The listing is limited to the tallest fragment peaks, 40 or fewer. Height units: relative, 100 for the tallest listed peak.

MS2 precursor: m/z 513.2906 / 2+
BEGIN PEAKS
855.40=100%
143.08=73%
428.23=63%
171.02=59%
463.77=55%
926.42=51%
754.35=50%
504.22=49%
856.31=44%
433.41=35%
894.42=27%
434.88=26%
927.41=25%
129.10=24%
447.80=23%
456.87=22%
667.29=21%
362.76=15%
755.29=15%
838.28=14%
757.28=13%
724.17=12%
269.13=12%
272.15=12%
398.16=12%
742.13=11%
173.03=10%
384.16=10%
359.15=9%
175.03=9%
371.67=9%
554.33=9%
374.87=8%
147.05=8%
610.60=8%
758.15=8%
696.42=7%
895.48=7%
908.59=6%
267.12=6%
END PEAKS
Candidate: VATSLREHI
Confidence: 0.99
Other contenders: none
Precursor error: +0.1 ppm
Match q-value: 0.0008
Neutral mass: 1024.567 Da
Cleavage: one end was not made by the enzyme
Annotation: 143.08: a2; 171.02: b2; 269.13: y2; 272.15: b3; 359.15: b4; 398.16: y3; 428.23: y7^2; 447.80: b8^2; 463.77: y8^2; 504.22: p-H2O^2; 554.33: y4; 667.29: y5; 754.35: y6; 755.29: y6 13C; 757.28: b7; 758.15: b7 13C; 855.40: y7; 856.31: y7 13C; 894.42: b8; 895.48: b8 13C; 908.59: y8-H2O; 926.42: y8; 927.41: y8 13C

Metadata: The digest was prepared with trypsin. MS instrument: Orbitrap Fusion | fragmentation: HCD. Low-resolution MS/MS; allow 0.5 m/z on fragment masses.